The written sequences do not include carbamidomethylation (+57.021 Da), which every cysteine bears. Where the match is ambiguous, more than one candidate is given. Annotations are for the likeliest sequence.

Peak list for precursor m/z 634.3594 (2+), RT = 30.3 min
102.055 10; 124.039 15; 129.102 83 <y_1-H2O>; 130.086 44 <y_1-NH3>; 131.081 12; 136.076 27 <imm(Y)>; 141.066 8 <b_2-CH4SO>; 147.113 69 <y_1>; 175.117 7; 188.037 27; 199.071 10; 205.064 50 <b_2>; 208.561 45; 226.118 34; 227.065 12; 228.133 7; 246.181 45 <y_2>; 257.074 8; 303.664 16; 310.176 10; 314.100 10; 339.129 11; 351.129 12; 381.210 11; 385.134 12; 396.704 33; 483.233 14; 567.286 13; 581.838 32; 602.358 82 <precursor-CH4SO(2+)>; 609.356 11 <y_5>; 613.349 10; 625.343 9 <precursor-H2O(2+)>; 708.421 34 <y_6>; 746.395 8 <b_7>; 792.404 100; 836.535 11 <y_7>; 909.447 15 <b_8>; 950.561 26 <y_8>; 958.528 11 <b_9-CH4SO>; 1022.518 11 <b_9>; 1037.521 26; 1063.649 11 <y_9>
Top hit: GM[Oxidation]INKVSYLVK [firm]
PTMs: oxidation on M2 | Formula: C57H98N14O16S | Precursor error: +2.9 ppm | Share of listed intensity explained: 53% | Observed mass: 1266.704 Da

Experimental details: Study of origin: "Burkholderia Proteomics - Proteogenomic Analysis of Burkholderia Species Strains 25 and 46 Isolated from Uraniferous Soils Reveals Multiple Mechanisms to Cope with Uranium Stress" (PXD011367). Sample from Burkholderia sp. H5.7(2011). The peptides come from proteins digested with trypsin. Instrument: Q Exactive.